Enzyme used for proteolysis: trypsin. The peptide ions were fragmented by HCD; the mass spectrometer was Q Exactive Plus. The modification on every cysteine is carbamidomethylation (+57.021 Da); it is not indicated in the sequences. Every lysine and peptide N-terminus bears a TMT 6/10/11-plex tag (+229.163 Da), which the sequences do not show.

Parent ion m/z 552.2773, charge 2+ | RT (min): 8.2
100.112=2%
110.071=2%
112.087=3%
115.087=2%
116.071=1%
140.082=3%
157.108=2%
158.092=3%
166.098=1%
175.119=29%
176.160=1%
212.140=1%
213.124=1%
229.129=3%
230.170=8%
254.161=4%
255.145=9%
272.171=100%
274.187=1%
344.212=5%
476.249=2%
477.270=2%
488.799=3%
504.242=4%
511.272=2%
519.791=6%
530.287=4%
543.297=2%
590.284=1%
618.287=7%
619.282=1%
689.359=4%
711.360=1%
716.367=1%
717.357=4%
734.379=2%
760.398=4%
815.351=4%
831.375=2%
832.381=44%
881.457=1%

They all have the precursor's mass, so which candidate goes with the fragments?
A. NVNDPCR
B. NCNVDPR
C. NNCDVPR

The answer is NCNVDPR, option B. Matched b and y ions stand at 2 for A, 7 for B and 5 for C.

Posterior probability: 98%
Peak assignments: 112.087: immonium R-NH3, 157.108: y1-H2O+, 158.092: y1-NH3+, 175.119: y1+, 230.170: tag ion, 254.161: y2-H2O+, 255.145: y2-NH3+, 272.171: y2+, 344.212: b1+, 476.249: a2+, 504.242: b2+, 618.287: b3+, 689.359: a4+, 717.357: b4+, 815.351: b5-NH3+, 832.381: b5+